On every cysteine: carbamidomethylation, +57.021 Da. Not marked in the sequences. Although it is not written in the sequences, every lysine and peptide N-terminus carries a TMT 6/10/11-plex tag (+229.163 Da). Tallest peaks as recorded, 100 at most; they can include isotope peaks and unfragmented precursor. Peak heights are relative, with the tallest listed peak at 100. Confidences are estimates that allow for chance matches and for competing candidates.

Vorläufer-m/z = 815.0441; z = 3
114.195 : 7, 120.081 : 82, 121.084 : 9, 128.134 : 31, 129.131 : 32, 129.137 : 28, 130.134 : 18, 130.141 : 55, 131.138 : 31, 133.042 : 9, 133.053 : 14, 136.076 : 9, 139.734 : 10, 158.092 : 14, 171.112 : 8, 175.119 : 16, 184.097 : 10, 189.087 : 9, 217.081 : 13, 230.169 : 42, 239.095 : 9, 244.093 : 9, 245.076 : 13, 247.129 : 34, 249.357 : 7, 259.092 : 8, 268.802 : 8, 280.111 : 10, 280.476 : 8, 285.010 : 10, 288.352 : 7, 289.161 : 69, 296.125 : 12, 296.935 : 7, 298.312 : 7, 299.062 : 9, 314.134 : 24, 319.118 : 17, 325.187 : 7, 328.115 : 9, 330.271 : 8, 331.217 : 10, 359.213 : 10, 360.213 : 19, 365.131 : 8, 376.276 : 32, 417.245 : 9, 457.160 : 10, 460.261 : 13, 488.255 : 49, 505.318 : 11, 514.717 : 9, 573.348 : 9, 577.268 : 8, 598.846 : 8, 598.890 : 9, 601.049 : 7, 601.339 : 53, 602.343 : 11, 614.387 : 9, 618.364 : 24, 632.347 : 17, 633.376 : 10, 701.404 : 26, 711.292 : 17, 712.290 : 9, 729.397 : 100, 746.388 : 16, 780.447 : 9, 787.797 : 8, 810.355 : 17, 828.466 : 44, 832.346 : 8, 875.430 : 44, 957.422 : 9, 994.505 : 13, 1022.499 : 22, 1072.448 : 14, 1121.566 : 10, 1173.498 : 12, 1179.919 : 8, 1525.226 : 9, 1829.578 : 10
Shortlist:
  EELQVPTDETDFVCFDGGR: 0.99
Chemical formula: C102[13C]4H160N25[15N]O38S
Theoretical neutral mass: 2442.1212 Da
Mass error: -4.4 ppm
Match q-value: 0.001
Protein: Transport and Golgi organization protein 1 homolog (MIA3, Q5JRA6)
Taxon: Homo sapiens
Measured neutral mass: 2442.110 Da
Ion assignments:
* 120.081 = Imm-F
* 121.084 = Imm-F M+1
* 128.134 = reporter
* 129.131 = reporter
* 129.137 = reporter
* 130.134 = reporter
* 130.141 = reporter
* 131.138 = reporter
* 133.042 = Imm-C(cam)
* 158.092 = y1-17
* 175.119 = y1
* 189.087 = int(TD-28)
* 217.081 = int(TD)
* 230.169 = whole tag
* 245.076 = int(DE)
* 289.161 = y3
* 296.125 = int(PTD-18)
* 314.134 = int(PTD)
* 325.187 = int(QVP)
* 331.217 = a1
* 359.213 = b1
* 460.261 = a2
* 488.255 = b2
* 573.348 = a3
* 601.339 = b3
* 602.343 = b3 M+1
* 701.404 = a4
* 711.292 = y6
* 712.290 = y6 M+1
* 729.397 = b4
* 810.355 = y7
* 828.466 = b5
* 957.422 = y8
* 1072.448 = y9
* 1173.498 = y10

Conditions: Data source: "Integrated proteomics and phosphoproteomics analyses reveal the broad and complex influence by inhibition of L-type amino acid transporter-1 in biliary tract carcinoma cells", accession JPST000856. The material is from Homo sapiens. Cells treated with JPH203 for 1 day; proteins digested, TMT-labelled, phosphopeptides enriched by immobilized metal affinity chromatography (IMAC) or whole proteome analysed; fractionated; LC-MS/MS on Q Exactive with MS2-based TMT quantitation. Sample conditions: strain: KKU-213; material: biliary tract cancer cells; extract: whole proteome. Digestion of the proteins employed trypsin. Analysis was carried out on Q Exactive.